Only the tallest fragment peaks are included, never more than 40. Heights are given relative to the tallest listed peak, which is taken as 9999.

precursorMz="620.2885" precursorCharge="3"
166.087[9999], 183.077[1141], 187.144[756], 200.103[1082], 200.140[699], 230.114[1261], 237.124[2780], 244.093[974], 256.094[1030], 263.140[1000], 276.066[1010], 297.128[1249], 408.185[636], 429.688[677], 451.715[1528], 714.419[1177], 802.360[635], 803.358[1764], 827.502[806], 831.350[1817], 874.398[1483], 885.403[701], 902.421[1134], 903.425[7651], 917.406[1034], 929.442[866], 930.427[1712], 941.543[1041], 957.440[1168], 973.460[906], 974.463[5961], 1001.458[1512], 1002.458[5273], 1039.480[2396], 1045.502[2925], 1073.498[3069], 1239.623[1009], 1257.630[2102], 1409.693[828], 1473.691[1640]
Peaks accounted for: 166.09 -> y(1)+ +F; 297.13 -> y(2)+ +M; 276.07 -> b(2)+ +DC[Carbamidomethyl]; 1257.63 -> b(11)+; 1239.62 -> b(11)-H2O+; 1473.69 -> b(13)-H2O+
Assignment: DC[Carbamidomethyl]AKKIIQNEGM[Oxidation]SAMF
Match confidence: strong
Mods: carbamidomethylation on C2 and oxidation on M12
Calculated monoisotopic mass: 1857.8423 Da
Backbone bonds with an ion: 4 of 15
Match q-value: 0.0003
Source protein: ADP/ATP translocase (ant-1.1, O45865)
Position in protein: 258-273
Species: Caenorhabditis elegans
Order not fixed by the main ion series: D1-C2, A3-G11, M12-A14

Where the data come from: Organism of origin: Caenorhabditis elegans. The sample: strain: syp-4::ha(ie29); gfp::cosa-1(meIs8); genotype: HA-tagged SYP-4, GFP-tagged COSA-1; material: meiotic nuclei from germline; time: young adult (48 hours after L1); medium: peptone-enriched nematode growth medium with E. coli OP50; treatment: bait: anti-HA antibody (SYP-4::HA); extract: anti-HA immunoprecipitation, in-gel digestion. Cleaved with chymotrypsin.